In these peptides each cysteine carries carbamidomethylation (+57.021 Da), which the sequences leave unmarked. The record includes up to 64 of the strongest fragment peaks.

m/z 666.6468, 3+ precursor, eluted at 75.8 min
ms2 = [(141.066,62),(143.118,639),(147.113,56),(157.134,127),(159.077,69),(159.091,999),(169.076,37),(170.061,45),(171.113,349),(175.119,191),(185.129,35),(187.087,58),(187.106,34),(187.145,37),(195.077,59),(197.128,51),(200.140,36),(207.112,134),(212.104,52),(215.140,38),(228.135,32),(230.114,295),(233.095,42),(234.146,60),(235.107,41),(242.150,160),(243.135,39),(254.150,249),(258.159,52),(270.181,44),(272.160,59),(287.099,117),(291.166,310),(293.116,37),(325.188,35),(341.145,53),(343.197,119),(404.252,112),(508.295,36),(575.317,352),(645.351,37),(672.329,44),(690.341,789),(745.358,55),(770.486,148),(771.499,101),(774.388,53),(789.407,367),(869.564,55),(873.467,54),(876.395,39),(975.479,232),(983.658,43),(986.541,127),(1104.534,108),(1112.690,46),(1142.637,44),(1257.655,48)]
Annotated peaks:
147.113 y1 +K
234.146 y2 +S
291.166 y3 +G
404.252 y4 +I
575.317 y6 +GN
690.341 y7 +D
789.407 y8 +V
1104.534 y10 +EW
171.113 b2 +AV
242.150 b3 +A
672.329 y7-H2O
745.358 b8-H2O
876.395 b9-H2O
143.118 a2
200.140 int(NI-CO)
207.112 int(AY-CO)
228.135 int(NI)
233.095 int(TM)
235.107 int(AY)
287.099 int(DGN)
293.116 int(YE)
159.091 Imm-W
Ranking:
* AVAYEGATMEWVDGNIGSK - 0.99
Mods: none
Calculated mass: 1996.9200 Da
Precursor error: -0.7 ppm
Matched intensity: 63%
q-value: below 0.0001
Another precursor seems to contribute: TQIGVLEDGVLVEHYVAR [z=3] - y1 175.119, b2 230.114, b3 343.197, y5 645.351, y6 774.388, y8 986.541, y10 1142.637, y11 1257.655

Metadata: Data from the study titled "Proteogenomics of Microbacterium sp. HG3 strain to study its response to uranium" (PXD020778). This one is from Microbacterium sp. Sample conditions: strain: HG3. Cleavage enzyme: trypsin. The peptides were measured on Q Exactive HF.